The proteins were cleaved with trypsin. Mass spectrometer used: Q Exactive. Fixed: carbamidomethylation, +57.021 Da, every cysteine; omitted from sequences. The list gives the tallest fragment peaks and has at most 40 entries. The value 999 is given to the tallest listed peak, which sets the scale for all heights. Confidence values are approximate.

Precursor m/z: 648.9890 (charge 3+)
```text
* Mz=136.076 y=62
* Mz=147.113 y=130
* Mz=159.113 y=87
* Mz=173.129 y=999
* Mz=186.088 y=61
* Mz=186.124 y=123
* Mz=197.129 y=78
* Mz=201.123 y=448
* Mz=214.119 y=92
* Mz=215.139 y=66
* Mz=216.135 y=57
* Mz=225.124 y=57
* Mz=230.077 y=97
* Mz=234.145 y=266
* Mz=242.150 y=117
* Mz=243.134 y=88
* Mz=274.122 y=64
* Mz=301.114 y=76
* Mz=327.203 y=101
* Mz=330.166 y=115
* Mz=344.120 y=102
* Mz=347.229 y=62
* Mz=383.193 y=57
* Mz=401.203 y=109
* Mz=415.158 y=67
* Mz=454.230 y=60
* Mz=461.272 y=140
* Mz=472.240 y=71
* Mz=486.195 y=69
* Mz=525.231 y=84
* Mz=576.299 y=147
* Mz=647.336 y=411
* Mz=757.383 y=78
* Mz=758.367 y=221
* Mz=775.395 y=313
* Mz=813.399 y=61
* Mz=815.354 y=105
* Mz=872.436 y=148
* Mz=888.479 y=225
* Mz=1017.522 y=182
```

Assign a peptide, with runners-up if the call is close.
1. SLEAANNDLEIQADNLSK (near certain)

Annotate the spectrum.
147.11 y1, 234.15 y2, 347.23 y3, 461.27 y4, 576.30 y5, 647.34 y6, 775.40 y7, 888.48 y8, 1017.52 y9, 201.12 b2, 330.17 b3, 401.20 b4, 472.24 b5, 815.35 b8, 216.14 y2-18, 757.38 y7-18, 758.37 y7-17, 383.19 b4-18, 454.23 b5-18, 173.13 a2, 186.09 int AN, 215.14 int LE-28, 225.12 int LE-18, 230.08 int ND, 242.15 int IQ, 243.13 int LE, 301.11 int ADN, 344.12 int NND, 415.16 int ANND